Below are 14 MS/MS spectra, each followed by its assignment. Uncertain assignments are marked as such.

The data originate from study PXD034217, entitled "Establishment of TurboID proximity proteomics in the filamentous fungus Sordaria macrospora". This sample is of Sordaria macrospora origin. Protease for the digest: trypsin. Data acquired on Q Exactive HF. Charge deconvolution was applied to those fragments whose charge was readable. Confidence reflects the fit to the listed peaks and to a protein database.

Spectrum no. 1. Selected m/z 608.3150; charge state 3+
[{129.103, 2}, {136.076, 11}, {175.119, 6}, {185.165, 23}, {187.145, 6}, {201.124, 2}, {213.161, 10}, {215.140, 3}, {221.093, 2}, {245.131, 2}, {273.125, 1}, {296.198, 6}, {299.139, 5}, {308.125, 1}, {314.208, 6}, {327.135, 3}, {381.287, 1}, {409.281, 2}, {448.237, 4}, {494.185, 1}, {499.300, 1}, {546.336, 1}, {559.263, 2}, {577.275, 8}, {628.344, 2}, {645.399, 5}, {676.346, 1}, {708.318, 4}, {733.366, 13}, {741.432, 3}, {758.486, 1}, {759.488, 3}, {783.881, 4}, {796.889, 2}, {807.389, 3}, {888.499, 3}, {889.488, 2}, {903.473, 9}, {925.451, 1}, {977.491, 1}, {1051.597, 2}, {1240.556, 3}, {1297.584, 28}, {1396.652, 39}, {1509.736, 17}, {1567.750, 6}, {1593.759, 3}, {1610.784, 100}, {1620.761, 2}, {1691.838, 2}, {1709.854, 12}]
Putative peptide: IVTIVGAEDGLGVEC[Carbamidomethyl]LR with a sodium ion in place of a proton (+21.982 Da) (unlocalised) (0.90)
Assigned peaks: 175.119 [y1+] | 448.237 [y3+] | 577.275 [y4+] | 676.346 [y5+] | 733.366 [y6+] | 903.473 [y8+] | 1240.556 [y11+] | 1297.584 [y12+] | 1396.652 [y13+] | 1509.736 [y14+] | 1610.784 [y15+] | 1709.854 [y16+] | 213.161 [b2+] | 314.208 [b3+] | 977.491 [b10+] | 559.263 [y4-H2O+] | 1593.759 [y15-NH3+] | 796.889 [y15-H2O++] | 1691.838 [y16-H2O+] | 296.198 [b3-H2O+] | 409.281 [b4-H2O+] | 185.165 [a2+] | 187.145 [int(TI-CO)] | 201.124 [int(VT)] | 215.140 [int(TI)]

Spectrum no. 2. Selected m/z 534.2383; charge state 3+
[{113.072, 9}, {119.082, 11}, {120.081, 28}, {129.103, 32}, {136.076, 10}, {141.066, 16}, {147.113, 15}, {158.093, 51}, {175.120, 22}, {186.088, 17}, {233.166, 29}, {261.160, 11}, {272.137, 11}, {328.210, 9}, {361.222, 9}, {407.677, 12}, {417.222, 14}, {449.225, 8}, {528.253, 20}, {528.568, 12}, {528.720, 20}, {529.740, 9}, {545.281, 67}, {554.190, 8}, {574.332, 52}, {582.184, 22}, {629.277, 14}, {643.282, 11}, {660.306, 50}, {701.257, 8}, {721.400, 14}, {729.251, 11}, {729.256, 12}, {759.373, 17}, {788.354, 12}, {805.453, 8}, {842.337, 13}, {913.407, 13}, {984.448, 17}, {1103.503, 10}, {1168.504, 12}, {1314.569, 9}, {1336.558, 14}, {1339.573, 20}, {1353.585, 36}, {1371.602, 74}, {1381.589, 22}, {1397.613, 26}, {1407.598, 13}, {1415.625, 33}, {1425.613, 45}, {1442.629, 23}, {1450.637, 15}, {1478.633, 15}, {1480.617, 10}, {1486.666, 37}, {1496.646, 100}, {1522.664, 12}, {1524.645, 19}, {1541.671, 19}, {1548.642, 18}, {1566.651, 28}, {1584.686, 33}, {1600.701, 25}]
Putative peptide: NAGTAEFLVDQQNR plus a calcium ion in place of two protons (+37.947 Da), site not determined (0.90)
Assigned peaks: 175.120 [y1+] | 417.222 [y3+] | 545.281 [y4+] | 660.306 [y5+] | 759.373 [y6+] | 629.277 [y10++] | 1415.625 [y12+] | 1486.666 [y13+] | 186.088 [b2+] | 582.184 [b6+] | 729.251 [b7+] | 842.337 [b8+] | 272.137 [y2-NH3+] | 528.253 [y4-NH3+] | 643.282 [y5-NH3+] | 1168.504 [y9-H2O+] | 1397.613 [y12-H2O+] | 158.093 [a2+] | 554.190 [a6+] | 701.257 [a7+] | 528.568 [parent-NH3+++] | 1600.701 [parent+] | 120.081 [immonium F]

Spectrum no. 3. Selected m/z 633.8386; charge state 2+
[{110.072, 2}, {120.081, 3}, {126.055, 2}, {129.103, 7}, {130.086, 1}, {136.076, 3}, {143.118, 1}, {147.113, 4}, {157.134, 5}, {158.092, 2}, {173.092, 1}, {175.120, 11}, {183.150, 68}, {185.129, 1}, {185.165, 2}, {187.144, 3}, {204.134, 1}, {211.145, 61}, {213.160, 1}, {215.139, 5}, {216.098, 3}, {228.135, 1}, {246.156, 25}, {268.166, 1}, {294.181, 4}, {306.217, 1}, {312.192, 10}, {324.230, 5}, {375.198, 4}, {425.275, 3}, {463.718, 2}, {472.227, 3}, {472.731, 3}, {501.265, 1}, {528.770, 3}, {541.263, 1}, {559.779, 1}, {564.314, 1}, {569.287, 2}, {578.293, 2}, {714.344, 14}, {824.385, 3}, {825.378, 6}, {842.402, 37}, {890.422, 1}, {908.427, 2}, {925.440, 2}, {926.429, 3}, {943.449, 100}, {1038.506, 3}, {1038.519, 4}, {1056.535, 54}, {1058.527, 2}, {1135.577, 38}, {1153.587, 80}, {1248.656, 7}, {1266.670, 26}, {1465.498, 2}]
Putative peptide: LPLTQD[Dehydrated]EIEAR (0.75); else LPLTQDE[Dehydrated]IEAR (0.10)
Assigned peaks, assuming the first: 175.120 [y1+] | 246.156 [y2+] | 375.198 [y3+] | 714.344 [y6+] | 842.402 [y7+] | 943.449 [y8+] | 472.227 [y8++] | 1056.535 [y9+] | 528.770 [y9++] | 1153.587 [y10+] | 211.145 [b2+] | 324.230 [b3+] | 425.275 [b4+] | 158.092 [y1-NH3+] | 824.385 [y7-H2O+] | 825.378 [y7-NH3+] | 925.440 [y8-H2O+] | 926.429 [y8-NH3+] | 463.718 [y8-NH3++] | 1038.519 [y9-H2O+] | 1135.577 [y10-H2O+] | 306.217 [b3-H2O+] | 183.150 [a2+] | 1266.670 [parent+] | 187.144 [int(LT-CO)] | 215.139 [int(LT)] | 294.181 [int(PLT-H2O)] | 312.192 [int(PLT)]

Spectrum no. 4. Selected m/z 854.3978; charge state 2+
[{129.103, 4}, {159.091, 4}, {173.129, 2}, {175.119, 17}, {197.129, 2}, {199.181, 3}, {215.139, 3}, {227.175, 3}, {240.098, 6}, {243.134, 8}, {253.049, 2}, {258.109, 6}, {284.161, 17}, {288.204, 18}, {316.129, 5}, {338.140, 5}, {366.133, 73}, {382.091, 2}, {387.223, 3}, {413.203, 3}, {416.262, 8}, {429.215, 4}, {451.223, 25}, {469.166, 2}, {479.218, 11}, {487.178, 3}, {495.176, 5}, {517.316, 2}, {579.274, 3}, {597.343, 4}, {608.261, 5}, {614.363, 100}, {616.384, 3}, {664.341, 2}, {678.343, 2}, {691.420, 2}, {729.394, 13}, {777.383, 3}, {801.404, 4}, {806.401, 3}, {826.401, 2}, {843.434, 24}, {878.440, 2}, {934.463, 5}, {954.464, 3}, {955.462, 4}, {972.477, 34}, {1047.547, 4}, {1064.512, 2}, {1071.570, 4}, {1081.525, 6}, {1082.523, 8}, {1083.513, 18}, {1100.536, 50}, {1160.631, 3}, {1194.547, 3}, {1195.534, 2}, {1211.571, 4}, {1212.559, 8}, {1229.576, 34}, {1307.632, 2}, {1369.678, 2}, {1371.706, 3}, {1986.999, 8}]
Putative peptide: TC[Trioxidation]LLEQENDPTQLR (0.90)
Assigned peaks: 175.119 [y1+] | 288.204 [y2+] | 416.262 [y3+] | 614.363 [y5+] | 729.394 [y6+] | 843.434 [y7+] | 972.477 [y8+] | 1100.536 [y9+] | 1229.576 [y10+] | 253.049 [b2+] | 366.133 [b3+] | 479.218 [b4+] | 608.261 [b5+] | 826.401 [y7-NH3+] | 954.464 [y8-H2O+] | 1082.523 [y9-H2O+] | 1083.513 [y9-NH3+] | 1211.571 [y10-H2O+] | 1212.559 [y10-NH3+] | 338.140 [a3+] | 451.223 [a4+] | 199.181 [int(LL-CO)] | 215.139 [int(LE-CO)] | 227.175 [int(LL)] | 240.098 [int(EQ-H2O)] | 243.134 [int(LE)] | 258.109 [int(EQ)] | 487.178 [int(QEND)]

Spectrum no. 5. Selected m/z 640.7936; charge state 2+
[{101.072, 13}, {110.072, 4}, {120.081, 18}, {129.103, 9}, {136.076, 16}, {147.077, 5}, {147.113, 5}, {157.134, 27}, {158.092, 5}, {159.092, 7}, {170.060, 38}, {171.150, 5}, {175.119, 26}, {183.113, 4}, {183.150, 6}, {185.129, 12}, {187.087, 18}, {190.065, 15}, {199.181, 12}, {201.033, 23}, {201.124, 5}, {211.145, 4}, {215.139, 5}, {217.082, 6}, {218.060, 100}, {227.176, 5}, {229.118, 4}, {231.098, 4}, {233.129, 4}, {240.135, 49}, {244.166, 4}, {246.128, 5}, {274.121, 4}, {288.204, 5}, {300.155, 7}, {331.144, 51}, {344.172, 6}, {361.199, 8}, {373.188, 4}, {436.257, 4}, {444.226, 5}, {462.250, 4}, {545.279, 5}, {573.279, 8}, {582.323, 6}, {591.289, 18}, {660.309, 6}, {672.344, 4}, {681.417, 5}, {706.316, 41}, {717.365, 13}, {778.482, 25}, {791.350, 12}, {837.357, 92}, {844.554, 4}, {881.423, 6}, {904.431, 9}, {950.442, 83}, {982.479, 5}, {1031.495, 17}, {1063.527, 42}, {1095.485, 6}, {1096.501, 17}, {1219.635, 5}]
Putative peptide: GC[Carbamidomethyl]LLMDT[Formyl]TWR (0.75); else GC[Carbamidomethyl]LLMDTT[Formyl]WR (0.10)
Assigned peaks, assuming the first: 175.119 [y1+] | 361.199 [y2+] | 462.250 [y3+] | 591.289 [y4+] | 706.316 [y5+] | 837.357 [y6+] | 950.442 [y7+] | 1063.527 [y8+] | 218.060 [b2+] | 331.144 [b3+] | 444.226 [b4+] | 158.092 [y1-NH3+] | 344.172 [y2-NH3+] | 573.279 [y4-H2O+] | 190.065 [a2+] | 199.181 [int(LL-CO)] | 227.176 [int(LL)] | 231.098 [int(T[Formyl]T)] | 246.128 [int(C[Carbamidomethyl]L-CO)] | 274.121 [int(C[Carbamidomethyl]L)] | 159.092 [immonium W]

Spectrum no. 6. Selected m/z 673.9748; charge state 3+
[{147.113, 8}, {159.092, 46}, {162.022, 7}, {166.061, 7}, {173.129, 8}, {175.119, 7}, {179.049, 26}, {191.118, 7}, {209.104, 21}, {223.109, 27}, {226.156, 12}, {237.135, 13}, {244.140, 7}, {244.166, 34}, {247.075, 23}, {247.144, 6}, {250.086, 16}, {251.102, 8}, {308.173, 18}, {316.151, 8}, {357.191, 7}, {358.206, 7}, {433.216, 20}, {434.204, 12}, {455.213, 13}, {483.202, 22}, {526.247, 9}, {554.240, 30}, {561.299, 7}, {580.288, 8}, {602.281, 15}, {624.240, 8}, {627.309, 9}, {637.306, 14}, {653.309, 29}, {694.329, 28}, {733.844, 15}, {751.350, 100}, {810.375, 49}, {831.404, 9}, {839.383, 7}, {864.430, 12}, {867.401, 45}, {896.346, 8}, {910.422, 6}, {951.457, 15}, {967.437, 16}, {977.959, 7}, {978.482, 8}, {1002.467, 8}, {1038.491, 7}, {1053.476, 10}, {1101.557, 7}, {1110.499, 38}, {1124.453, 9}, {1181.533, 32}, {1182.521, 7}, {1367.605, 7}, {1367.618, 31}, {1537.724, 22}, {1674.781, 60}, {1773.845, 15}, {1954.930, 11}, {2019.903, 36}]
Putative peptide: MDVHAVWAGWGHAS[Formyl]ENPK (0.85)
Assigned peaks: 147.113 [y1+] | 244.166 [y2+] | 358.206 [y3+] | 602.281 [y5+] | 810.375 [y7+] | 867.401 [y8+] | 434.204 [y8++] | 1053.476 [y9+] | 1110.499 [y10+] | 1181.533 [y11+] | 1367.618 [y12+] | 733.844 [y13++] | 1537.724 [y14+] | 1674.781 [y15+] | 1773.845 [y16+] | 247.075 [b2+] | 483.202 [b4+] | 554.240 [b5+] | 653.309 [b6+] | 839.383 [b7+] | 910.422 [b8+] | 967.437 [b9+] | 226.156 [y2-H2O+] | 526.247 [a5+] | 2019.903 [parent+] | 209.104 [int(HA)] | 237.135 [int(VH)] | 308.173 [int(VHA)] | 357.191 [int(AVW)] | 159.092 [immonium W]

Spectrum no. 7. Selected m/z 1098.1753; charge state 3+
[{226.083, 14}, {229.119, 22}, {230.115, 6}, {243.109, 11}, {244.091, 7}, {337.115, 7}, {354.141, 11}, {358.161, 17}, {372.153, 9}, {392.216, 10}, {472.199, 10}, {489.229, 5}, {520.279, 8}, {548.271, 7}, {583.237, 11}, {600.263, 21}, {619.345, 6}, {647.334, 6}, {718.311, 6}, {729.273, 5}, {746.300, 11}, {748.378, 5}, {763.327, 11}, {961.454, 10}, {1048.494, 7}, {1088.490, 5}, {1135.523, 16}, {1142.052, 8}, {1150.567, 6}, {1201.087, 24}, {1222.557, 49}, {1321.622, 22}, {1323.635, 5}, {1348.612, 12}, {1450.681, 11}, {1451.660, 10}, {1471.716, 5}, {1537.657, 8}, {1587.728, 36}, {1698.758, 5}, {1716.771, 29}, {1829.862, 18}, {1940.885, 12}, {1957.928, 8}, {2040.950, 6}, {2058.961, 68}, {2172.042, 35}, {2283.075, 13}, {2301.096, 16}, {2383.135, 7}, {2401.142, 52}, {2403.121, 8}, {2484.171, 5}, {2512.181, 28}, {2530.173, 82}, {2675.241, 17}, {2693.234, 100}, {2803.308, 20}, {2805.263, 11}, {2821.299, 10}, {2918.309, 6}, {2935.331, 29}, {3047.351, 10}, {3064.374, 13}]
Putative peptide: DIENQYETQITQIEHEVSSS[Formyl]GQEVQSSAK (0.40); else DIENQYETQITQIEHEVSSSGQEVQS[Formyl]SAK (0.05); else DIENQYETQITQIEHEVSSSGQEVQSS[Formyl]AK (0.05)
Assigned peaks, assuming the first: 392.216 [y4+] | 520.279 [y5+] | 619.345 [y6+] | 748.378 [y7+] | 1048.494 [y10+] | 1135.523 [y11+] | 1222.557 [y12+] | 1321.622 [y13+] | 1450.681 [y14+] | 1587.728 [y15+] | 1716.771 [y16+] | 1829.862 [y17+] | 1957.928 [y18+] | 2058.961 [y19+] | 2172.042 [y20+] | 1150.567 [y21++] | 2401.142 [y22+] | 1201.087 [y22++] | 2530.173 [y23+] | 2693.234 [y24+] | 2821.299 [y25+] | 2935.331 [y26+] | 3064.374 [y27+] | 229.119 [b2+] | 358.161 [b3+] | 472.199 [b4+] | 600.263 [b5+] | 763.327 [b6+] | 1698.758 [y16-H2O+] | 1940.885 [y18-NH3+] | 2040.950 [y19-H2O+] | 2283.075 [y21-NH3+] | 1142.052 [y21-NH3++] | 2383.135 [y22-H2O+] | 2512.181 [y23-H2O+] | 2675.241 [y24-H2O+] | 2803.308 [y25-H2O+] | 2918.309 [y26-NH3+] | 3047.351 [y27-NH3+] | 583.237 [b5-NH3+] | 746.300 [b6-NH3+] | 226.083 [int(EN-H2O)] | 230.115 [int(TQ)] | 243.109 [int(NQ)] | 244.091 [int(EN)] | 354.141 [int(ENQ-H2O)] | 372.153 [int(ENQ)]

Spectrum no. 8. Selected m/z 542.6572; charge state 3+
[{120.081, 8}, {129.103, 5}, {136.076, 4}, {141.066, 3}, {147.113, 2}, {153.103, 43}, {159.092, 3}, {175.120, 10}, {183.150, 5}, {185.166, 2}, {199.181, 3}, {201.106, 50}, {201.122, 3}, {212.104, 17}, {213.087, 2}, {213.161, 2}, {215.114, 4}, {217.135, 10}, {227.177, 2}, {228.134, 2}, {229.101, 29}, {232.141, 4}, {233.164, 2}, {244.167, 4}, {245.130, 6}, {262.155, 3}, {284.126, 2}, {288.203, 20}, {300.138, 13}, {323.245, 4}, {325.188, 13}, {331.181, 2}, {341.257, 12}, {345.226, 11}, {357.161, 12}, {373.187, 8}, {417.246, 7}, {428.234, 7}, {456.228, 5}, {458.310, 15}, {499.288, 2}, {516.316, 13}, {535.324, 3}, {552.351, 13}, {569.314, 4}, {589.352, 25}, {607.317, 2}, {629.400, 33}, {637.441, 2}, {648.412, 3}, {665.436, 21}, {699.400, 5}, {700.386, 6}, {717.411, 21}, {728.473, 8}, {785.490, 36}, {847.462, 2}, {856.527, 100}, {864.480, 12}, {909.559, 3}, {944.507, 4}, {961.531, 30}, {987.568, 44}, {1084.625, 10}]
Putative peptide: no peptide assigned

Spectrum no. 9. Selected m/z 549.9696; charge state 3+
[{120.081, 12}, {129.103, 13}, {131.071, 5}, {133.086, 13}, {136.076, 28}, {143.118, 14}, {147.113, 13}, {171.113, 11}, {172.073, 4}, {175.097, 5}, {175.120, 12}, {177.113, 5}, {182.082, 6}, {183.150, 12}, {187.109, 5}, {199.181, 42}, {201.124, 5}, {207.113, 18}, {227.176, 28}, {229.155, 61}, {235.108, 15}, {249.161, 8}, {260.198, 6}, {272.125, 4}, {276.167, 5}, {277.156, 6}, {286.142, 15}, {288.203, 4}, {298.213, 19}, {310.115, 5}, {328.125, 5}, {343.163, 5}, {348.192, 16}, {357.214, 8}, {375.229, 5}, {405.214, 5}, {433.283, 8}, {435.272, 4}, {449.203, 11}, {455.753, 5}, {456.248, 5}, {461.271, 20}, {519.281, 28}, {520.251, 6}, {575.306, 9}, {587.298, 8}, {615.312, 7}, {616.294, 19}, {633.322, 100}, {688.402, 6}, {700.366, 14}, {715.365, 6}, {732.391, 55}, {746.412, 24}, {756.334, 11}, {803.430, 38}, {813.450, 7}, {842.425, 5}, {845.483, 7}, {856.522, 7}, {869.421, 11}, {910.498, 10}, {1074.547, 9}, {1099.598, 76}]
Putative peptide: LLAYLGDVAVNGSS[Formyl]IK (0.80); else LLAYLGDVAVNGS[Formyl]SIK (0.05)
Assigned peaks, assuming the first: 147.113 [y1+] | 260.198 [y2+] | 375.229 [y3+] | 519.281 [y5+] | 633.322 [y6+] | 732.391 [y7+] | 803.430 [y8+] | 1074.547 [y11+] | 227.176 [b2+] | 298.213 [b3+] | 746.412 [b7+] | 845.483 [b8+] | 129.103 [y1-H2O+] | 357.214 [y3-H2O+] | 615.312 [y6-H2O+] | 616.294 [y6-NH3+] | 715.365 [y7-NH3+] | 199.181 [a2+] | 143.118 [int(LG-CO)] | 171.113 [int(LG)] | 172.073 [int(NG)] | 207.113 [int(AY-CO)] | 235.108 [int(AY)] | 249.161 [int(YL-CO)] | 272.125 [int(GDV)] | 277.156 [int(YL)] | 286.142 [int(LGD)] | 343.163 [int(GDVA)] | 348.192 [int(LAY)] | 405.214 [int(AYLG)] | 449.203 [int(YLGD)] | 136.076 [immonium Y]

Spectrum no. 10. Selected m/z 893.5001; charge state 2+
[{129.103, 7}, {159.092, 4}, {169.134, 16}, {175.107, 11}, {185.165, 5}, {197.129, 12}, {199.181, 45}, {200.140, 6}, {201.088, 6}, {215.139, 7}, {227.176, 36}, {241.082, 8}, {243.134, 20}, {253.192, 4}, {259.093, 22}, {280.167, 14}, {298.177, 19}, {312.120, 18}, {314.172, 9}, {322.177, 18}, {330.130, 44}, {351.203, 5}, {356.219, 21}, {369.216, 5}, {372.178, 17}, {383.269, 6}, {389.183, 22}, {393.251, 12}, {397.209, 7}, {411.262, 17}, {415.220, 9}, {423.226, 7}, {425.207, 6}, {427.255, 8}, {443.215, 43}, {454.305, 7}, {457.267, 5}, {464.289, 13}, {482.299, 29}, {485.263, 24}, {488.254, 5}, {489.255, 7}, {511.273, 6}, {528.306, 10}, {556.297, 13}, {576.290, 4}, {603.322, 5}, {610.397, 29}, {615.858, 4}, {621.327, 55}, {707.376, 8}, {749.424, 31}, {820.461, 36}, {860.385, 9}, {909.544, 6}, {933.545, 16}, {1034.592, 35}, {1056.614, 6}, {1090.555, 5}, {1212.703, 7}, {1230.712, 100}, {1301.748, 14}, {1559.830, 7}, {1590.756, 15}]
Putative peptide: no reliable match

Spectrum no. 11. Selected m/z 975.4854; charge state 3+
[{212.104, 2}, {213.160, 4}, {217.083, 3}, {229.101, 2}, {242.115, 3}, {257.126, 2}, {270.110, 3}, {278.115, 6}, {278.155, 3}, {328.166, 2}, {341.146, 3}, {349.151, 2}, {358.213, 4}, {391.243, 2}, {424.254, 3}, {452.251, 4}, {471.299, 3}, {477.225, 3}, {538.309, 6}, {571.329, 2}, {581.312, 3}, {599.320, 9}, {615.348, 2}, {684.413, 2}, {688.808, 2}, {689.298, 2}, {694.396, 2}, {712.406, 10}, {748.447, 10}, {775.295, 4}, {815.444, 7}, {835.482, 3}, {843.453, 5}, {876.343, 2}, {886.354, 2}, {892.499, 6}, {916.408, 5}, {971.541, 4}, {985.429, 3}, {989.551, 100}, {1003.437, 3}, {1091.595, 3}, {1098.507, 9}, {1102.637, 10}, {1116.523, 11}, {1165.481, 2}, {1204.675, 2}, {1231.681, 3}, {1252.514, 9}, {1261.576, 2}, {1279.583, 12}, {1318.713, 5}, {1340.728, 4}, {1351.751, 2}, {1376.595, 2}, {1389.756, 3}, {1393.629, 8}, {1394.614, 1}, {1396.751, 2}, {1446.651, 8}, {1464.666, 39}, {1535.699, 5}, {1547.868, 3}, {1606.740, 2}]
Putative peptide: VLSED[Dehydrated]NFESLYNAAASEIPGSPIFIMK (0.60); else VLS[Dehydrated]EDNFESLYNAAASEIPGSPIFIMK (0.10); else VLSE[Dehydrated]DNFESLYNAAASEIPGSPIFIMK (0.10); else VLSEDNFE[Dehydrated]SLYNAAASEIPGSPIFIMK (0.10)
Assigned peaks, assuming the first: 278.155 [y2+] | 391.243 [y3+] | 538.309 [y4+] | 748.447 [y6+] | 835.482 [y7+] | 892.499 [y8+] | 989.551 [y9+] | 1102.637 [y10+] | 1231.681 [y11+] | 1318.713 [y12+] | 1389.756 [y13+] | 213.160 [b2+] | 916.408 [b8+] | 1003.437 [b9+] | 1116.523 [b10+] | 1279.583 [b11+] | 1393.629 [b12+] | 1464.666 [b13+] | 1535.699 [b14+] | 1606.740 [b15+] | 971.541 [y9-H2O+] | 985.429 [b9-H2O+] | 1098.507 [b10-H2O+] | 1261.576 [b11-H2O+] | 1376.595 [b12-NH3+] | 1446.651 [b13-H2O+] | 217.083 [int(SE)] | 242.115 [int(PGS)] | 257.126 [int(NAA)] | 278.115 [int(YN)] | 349.151 [int(YNA)] | 358.213 [int(PIF)] | 452.251 [int(PGSPI)] | 471.299 [int(PIFI)] | 599.320 [int(PGSPIF)]

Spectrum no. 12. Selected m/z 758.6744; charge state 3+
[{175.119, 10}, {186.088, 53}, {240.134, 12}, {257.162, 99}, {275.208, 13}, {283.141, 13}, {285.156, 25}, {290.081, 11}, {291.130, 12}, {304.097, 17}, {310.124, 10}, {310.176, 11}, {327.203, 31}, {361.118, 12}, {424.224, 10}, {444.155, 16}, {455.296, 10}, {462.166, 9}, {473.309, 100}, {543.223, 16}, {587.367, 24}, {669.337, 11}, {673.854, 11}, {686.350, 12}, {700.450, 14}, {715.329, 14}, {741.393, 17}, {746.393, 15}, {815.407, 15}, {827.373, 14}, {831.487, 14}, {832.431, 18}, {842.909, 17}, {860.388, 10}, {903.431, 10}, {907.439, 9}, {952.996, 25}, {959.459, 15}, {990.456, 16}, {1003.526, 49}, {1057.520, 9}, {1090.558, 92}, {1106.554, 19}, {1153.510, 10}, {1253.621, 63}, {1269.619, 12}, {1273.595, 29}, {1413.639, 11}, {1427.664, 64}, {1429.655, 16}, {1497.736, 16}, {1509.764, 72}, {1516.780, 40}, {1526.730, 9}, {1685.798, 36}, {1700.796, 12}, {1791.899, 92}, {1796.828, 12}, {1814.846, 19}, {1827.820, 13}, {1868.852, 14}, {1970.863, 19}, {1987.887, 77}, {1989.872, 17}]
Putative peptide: AGGVC[Carbamidomethyl]E[Methyl]GTVC[Carbamidomethyl]YSGDM[Oxidation]LNPTKK (0.35)
Assigned peaks: 275.208 [y2+] | 473.309 [y4+] | 1106.554 [y10+] | 1269.619 [y11+] | 1429.655 [y12+] | 715.329 [y12++] | 1989.872 [y17+] | 186.088 [b3+] | 285.156 [b4+] | 455.296 [y4-H2O+] | 827.373 [b9-H2O+] | 257.162 [a4+]

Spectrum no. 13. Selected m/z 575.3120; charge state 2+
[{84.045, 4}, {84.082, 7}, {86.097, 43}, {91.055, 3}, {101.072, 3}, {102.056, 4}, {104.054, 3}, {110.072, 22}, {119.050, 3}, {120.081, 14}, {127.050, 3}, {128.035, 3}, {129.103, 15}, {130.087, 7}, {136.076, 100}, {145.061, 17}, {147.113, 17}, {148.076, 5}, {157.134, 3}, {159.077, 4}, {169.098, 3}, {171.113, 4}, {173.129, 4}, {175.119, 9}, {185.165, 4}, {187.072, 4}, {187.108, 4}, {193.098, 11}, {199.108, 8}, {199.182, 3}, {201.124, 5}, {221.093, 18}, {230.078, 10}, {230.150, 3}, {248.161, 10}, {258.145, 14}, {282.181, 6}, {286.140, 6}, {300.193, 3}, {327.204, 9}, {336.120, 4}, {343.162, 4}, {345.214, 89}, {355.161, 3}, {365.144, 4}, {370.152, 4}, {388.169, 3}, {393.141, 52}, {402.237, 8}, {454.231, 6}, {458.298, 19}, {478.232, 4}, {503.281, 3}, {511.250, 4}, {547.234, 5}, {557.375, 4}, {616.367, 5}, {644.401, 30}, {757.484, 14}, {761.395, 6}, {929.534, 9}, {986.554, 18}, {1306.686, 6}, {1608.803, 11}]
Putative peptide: YGD[Carbamidomethyl]LSVLPTK (0.90)
Assigned peaks: 147.113 [y1+] | 248.161 [y2+] | 345.214 [y3+] | 458.298 [y4+] | 644.401 [y6+] | 757.484 [y7+] | 929.534 [y8+] | 986.554 [y9+] | 221.093 [b2+] | 393.141 [b3+] | 129.103 [y1-H2O+] | 130.087 [y1-NH3+] | 230.150 [y2-H2O+] | 327.204 [y3-H2O+] | 193.098 [a2+] | 365.144 [a3+] | 169.098 [int(SV-H2O)] | 171.113 [int(PT-CO)] | 173.129 [int(LS-CO)] | 187.108 [int(SV)] | 199.108 [int(PT)] | 201.124 [int(LS)] | 230.078 [int(GD[Carbamidomethyl])] | 258.145 [int(D[Carbamidomethyl]L-CO)] | 282.181 [int(LSV-H2O)] | 286.140 [int(D[Carbamidomethyl]L)] | 300.193 [int(LSV)] | 343.162 [int(GD[Carbamidomethyl]L)] | 84.082 [immonium K-NH3] | 86.097 [immonium L/I] | 136.076 [immonium Y]

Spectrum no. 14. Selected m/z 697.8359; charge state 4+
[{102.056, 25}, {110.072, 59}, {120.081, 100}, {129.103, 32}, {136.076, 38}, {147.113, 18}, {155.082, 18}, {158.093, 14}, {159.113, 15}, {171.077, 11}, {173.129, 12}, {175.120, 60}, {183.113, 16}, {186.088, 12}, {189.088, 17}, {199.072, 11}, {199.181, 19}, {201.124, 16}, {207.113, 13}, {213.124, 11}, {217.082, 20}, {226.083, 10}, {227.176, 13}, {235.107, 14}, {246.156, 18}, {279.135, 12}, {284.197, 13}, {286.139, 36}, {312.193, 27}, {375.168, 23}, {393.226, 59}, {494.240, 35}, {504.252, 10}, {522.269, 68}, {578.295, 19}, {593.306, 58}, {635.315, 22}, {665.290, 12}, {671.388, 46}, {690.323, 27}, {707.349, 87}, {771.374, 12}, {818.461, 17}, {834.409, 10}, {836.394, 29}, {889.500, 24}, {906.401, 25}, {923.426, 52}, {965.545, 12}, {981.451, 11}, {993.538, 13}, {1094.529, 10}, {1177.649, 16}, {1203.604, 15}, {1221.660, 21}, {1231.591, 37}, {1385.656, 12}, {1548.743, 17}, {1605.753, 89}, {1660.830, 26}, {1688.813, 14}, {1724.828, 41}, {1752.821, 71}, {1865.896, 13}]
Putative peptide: [Formyl]-IAVEHGAQM[Oxidation]IHPGYGFLSENAEFAR (0.90)
Assigned peaks: 175.120 [y1+] | 246.156 [y2+] | 393.226 [y3+] | 522.269 [y4+] | 593.306 [y5+] | 707.349 [y6+] | 836.394 [y7+] | 923.426 [y8+] | 213.124 [b2+] | 312.193 [b3+] | 578.295 [b5+] | 635.315 [b6+] | 834.409 [b8+] | 981.451 [b9+] | 1094.529 [b10+] | 1231.591 [b11+] | 1385.656 [b13+] | 1548.743 [b14+] | 1605.753 [b15+] | 1752.821 [b16+] | 1865.896 [b17+] | 158.093 [y1-NH3+] | 690.323 [y6-NH3+] | 906.401 [y8-NH3+] | 1688.813 [b16-CH4SO+] | 284.197 [a3+] | 1203.604 [a11+] | 1724.828 [a16+] | 155.082 [int(PG)] | 173.129 [int(LS-CO)] | 183.113 [int(LS-H2O)] | 186.088 [int(NA)] | 189.088 [int(SE-CO)] | 199.072 [int(SE-H2O)] | 201.124 [int(LS)] | 217.082 [int(SE)] | 375.168 [int(PGYG)] | 102.056 [immonium E] | 110.072 [immonium H] | 120.081 [immonium F] | 136.076 [immonium Y]